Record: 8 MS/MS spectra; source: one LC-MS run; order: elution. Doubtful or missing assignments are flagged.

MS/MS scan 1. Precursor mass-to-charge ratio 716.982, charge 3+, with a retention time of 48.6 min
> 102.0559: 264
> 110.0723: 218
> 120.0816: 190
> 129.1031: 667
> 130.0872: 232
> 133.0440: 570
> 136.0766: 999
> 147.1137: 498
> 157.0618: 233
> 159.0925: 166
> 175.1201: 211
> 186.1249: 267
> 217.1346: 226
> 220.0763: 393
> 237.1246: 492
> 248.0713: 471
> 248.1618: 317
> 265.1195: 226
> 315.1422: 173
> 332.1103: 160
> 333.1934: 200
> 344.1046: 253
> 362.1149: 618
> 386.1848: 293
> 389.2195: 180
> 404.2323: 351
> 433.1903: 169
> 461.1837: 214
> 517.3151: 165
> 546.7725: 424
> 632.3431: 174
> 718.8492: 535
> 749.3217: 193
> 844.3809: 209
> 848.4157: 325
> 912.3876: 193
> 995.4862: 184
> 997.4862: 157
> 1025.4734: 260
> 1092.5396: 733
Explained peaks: 147.1137 y1; 389.2195 y3; 517.3151 y4; 632.3431 y5; 848.4157 y7; 995.4862 y8; 1092.5396 y9; 546.7725 y9^2; 844.3809 y14^2; 248.0713 b2; 362.1149 b3; 461.1837 b4; 129.1031 y1-H2O; 130.0872 y1-NH3; 344.1046 b3-H2O; 133.0440 a1; 220.0763 a2; 433.1903 a4; 237.1246 int(TY-CO); 265.1195 int(TY); 332.1103 int(SDE); 102.0559 immonium E; 120.0816 immonium F; 136.0766 immonium Y
Leading candidate: C(cam)SNVTYSDEPFTDDKNQK via the M+1 peak [confident, 99%]
Formula: C89H134N24O36S; Intensity explained: 69%

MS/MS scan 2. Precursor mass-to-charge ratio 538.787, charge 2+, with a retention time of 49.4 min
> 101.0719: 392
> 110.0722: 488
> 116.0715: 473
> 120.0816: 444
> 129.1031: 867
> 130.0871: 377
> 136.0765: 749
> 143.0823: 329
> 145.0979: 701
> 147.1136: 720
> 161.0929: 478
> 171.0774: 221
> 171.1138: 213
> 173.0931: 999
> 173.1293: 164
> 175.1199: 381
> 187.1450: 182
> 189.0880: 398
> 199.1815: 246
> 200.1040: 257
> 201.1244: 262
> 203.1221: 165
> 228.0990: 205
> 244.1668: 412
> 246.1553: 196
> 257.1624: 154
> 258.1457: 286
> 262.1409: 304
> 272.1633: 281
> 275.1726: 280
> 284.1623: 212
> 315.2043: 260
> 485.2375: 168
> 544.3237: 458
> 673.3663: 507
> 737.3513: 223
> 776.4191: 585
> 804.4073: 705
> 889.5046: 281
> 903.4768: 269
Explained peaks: 175.1199 y1; 544.3237 y5; 673.3663 y6; 804.4073 y7; 903.4768 y8; 173.0931 b2; 272.1633 b3; 145.0979 a2; 244.1668 a3; 101.0719 immonium Q
Leading candidate: TAVMEGLAQR via the M+1 peak [confident, 99%]
Formula: C44H78N14O15S; Intensity explained: 33%

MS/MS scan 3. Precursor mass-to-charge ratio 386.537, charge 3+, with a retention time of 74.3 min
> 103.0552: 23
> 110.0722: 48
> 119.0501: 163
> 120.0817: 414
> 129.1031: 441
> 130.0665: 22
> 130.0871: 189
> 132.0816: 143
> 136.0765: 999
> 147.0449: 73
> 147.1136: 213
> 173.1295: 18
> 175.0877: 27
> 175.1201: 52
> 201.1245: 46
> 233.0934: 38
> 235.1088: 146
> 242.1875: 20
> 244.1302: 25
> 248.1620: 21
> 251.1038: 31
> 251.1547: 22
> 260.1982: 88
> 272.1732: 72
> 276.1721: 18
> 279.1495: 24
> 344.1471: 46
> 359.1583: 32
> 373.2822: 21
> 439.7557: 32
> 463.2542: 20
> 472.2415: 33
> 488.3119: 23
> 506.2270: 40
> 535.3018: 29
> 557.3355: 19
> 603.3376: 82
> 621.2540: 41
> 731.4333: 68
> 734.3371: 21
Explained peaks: 147.1136 y1; 260.1982 y2; 373.2822 y3; 488.3119 y4; 603.3376 y5; 731.4333 y6; 439.7557 y7^2; 129.1031 y1-H2O; 130.0871 y1-NH3; 242.1875 y2-H2O; 251.1038 a2; 244.1302 int(KD); 276.1721 int(FK); 344.1471 int(DDI); 359.1583 int(KDD); 472.2415 int(KDDI); 506.2270 int(DFKD); 120.0817 immonium F; 136.0765 immonium Y
Leading candidate: YDFKDDILK via the M+1 peak [confident, 99%]
Formula: C54H81N11O17; Intensity explained: 72%

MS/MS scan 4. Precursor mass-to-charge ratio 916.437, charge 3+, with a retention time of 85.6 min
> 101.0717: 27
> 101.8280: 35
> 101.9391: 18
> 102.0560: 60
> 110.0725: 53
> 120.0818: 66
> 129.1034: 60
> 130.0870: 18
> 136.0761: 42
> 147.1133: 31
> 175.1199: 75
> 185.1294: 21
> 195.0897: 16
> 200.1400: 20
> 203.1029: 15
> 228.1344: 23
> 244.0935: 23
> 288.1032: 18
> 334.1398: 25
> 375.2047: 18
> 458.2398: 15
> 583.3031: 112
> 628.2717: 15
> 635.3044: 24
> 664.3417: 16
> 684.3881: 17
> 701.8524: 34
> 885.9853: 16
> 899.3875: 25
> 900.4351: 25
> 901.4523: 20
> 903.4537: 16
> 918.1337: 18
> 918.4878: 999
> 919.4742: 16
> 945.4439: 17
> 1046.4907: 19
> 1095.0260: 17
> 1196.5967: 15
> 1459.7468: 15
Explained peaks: 175.1199 y1; 458.2398 y4; 684.3881 y12^2; 102.0560 immonium E; 110.0725 immonium H; 136.0761 immonium Y
Leading candidate: YPNTDHHGN(deam)DEVPTIDELIKPADR [unlikely, 30%]; alternatively YPN(deam)TDHHGNDEVPTIDELIKPADR [unlikely, 30%]; alternatively other [possible, 40%]

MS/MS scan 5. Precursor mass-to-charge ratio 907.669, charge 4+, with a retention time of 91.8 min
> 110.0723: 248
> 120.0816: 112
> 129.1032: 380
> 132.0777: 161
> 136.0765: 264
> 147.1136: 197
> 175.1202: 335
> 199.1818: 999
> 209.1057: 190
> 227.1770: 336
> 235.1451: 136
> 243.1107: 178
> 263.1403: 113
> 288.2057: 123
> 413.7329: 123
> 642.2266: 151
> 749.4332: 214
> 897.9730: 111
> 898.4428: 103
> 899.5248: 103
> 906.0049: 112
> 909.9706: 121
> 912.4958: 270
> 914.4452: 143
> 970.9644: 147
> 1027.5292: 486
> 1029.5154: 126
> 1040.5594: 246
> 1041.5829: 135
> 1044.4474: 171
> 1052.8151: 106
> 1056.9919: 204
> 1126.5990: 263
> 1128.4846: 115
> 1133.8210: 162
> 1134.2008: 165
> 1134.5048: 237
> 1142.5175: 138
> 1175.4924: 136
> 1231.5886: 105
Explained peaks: 175.1202 y1; 288.2057 y2; 749.4332 y6; 912.4958 y7; 1027.5292 y8; 1126.5990 y9; 970.9644 y16^2; 1056.9919 y18^2; 1133.8210 y30^3; 227.1770 b2; 1134.5048 y20-NH3^2; 199.1818 a2; 243.1107 int(NQ); 120.0816 immonium F; 136.0765 immonium Y
Leading candidate: LLNQGDKIDNDDGN(deam)GDNNDNNDKVDYSNFIIR via the M+2 peak [unlikely, 35%]; alternatively LLNQGDKIDN(deam)DDGNGDNNDNNDKVDYSNFIIR via the M+2 peak [unlikely, 15%]; alternatively LLNQGDKIDNDDGNGDNNDNNDKVDYSNFIIR via the M+3 peak [unlikely, 15%]; alternatively LLN(deam)QGDKIDNDDGNGDNNDNNDKVDYSNFIIR via the M+2 peak [unlikely, 15%]; alternatively other [unlikely, 20%]
The 1 Da shift has two readings: isotope or deamidation.

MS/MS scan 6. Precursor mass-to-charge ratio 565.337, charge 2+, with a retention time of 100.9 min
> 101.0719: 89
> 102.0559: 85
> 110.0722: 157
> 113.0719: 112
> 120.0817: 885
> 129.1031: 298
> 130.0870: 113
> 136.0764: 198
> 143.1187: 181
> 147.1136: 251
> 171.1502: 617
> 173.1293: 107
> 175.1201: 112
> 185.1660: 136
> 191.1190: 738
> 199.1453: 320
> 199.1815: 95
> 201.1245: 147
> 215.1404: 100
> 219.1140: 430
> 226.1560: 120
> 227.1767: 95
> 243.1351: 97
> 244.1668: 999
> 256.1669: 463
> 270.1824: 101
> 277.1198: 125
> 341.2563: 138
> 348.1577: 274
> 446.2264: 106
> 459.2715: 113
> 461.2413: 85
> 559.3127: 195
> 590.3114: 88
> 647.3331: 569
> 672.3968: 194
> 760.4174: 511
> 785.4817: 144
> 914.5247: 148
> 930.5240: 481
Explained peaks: 175.1201 y1; 459.2715 y5; 590.3114 y6; 647.3331 y7; 760.4174 y8; 930.5240 y10; 199.1453 b2; 256.1669 b3; 171.1502 a2; 270.1824 int(VGI)
Leading candidate: VVGILGMGGIGR via the M+1 peak [confident, 99%]
Formula: C49H89N15O13S; Intensity explained: 33%

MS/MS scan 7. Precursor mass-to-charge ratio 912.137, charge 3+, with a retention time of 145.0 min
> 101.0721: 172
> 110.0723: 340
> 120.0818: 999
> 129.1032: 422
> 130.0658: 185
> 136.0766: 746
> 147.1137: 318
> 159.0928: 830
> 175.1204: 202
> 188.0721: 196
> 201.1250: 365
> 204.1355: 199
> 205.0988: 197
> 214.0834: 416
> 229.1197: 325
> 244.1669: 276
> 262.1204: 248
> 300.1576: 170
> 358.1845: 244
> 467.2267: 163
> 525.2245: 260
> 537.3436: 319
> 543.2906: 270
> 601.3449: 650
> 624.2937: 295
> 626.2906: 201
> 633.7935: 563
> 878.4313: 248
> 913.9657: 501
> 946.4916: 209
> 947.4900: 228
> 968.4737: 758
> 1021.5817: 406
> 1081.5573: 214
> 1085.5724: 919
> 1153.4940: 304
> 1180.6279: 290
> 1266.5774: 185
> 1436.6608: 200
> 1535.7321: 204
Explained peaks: 147.1137 y1; 244.1669 y2; 601.3449 y5; 1085.5724 y11; 543.2906 y11^2; 525.2245 b5; 624.2937 b6; 1153.4940 b11; 1266.5774 b12; 633.7935 b12^2; 1436.6608 b14; 1535.7321 b15; 129.1032 y1-H2O; 537.3436 y5-CH4SO; 1180.6279 y12-H2O; 358.1845 int(PIM(ox)); 110.0723 immonium H; 159.0928 immonium W
Leading candidate: HC(cam)GGIVGGWDNLLGVIPGGSSVPIM(ox)PK via the M+1 peak [probable, 90%]
Formula: C121H193N33O35S2; Intensity explained: 48%

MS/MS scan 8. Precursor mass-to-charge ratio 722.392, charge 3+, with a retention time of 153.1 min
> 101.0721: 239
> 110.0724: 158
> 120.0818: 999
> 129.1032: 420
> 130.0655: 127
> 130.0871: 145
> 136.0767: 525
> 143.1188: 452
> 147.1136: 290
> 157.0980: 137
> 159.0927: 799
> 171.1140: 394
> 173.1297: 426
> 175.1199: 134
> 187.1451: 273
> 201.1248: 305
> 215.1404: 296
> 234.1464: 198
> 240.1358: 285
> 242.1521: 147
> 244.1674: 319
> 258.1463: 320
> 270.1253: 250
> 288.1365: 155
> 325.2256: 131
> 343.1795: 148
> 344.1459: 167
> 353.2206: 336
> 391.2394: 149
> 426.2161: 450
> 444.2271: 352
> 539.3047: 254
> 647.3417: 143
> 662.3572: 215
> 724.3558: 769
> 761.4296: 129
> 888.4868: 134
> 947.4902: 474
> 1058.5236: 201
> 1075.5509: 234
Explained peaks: 147.1136 y1; 647.3417 y6; 888.4868 y8; 129.1032 y1-H2O; 130.0871 y1-NH3; 258.1463 y2-H2O; 130.0655 y2-NH3^2; 201.1248 a2; 101.0721 immonium Q; 120.0818 immonium F
Leading candidate: LDNSGINTVFTLIQSGNLEK via the M+2 peak [possible, 45%]; alternatively LDN(deam)SGINTVFTLIQSGNLEK via the M+1 peak [unlikely, 10%]; alternatively other [possible, 45%]
The 1 Da shift has two readings: isotope or deamidation.

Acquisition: Biological source: Candida albicans. Sample details: material: isolated mitochondria; extract: FASP trypsin digest. Protease used: trypsin. Measured on LTQ Orbitrap Elite (HCD).